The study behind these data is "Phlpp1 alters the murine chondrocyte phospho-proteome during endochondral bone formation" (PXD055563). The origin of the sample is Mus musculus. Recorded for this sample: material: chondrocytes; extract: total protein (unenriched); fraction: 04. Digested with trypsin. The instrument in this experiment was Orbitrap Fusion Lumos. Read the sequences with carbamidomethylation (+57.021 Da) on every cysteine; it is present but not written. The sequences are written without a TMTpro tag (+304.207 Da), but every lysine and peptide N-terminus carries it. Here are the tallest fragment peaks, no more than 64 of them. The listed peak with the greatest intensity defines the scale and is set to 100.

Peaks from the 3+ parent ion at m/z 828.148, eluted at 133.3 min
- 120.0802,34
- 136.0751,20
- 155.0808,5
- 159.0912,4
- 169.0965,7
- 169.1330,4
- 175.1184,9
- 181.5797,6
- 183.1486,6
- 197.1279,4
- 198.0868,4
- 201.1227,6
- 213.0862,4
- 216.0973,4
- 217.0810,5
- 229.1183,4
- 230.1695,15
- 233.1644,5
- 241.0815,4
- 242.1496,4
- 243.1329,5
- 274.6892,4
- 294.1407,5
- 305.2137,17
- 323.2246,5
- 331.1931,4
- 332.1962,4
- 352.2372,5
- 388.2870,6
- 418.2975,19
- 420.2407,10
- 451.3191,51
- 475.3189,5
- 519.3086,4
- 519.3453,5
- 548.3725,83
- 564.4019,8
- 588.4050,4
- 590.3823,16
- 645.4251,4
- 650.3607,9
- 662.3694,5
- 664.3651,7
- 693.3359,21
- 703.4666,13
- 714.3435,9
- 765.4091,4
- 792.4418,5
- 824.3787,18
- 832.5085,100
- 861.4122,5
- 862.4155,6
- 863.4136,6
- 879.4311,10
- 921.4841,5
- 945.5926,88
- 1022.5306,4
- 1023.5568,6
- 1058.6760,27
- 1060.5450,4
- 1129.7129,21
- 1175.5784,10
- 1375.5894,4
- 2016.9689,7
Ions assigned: 451.3191 y1 +K; 548.3725 y2 +P; 274.6892 y2²⁺; 792.4418 y4 +ED; 921.4841 y5 +E; 1022.5306 y6 +T; 418.2975 b1 +L; 519.3453 b2 +T; 590.3823 b3 +A; 703.4666 b4 +L; 832.5085 b5 +E; 945.5926 b6 +L; 1058.6760 b7 +I; 1129.7129 b8 +A; 213.0862 int. DP; 243.1329 int. LE; 332.1962 int. IAF; 120.0802 imm(F); 305.2137 intact tag
What it could be: {"LTALELIAFLATEEDPK": "99%"}
Molecular formula: C102[13C]14H190N20[15N]4O34; Share of listed intensity explained: 62%; Backbone bonds with an ion: 13 of 16; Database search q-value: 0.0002; Source protein: Activating signal cointegrator 1 complex subunit 3 (Ascc3, E9PZJ8); Protein positions: 1571-1587; Precursor neutral mass: 2481.422 Da; Stretches of unproven order: F9-A11, E14-D15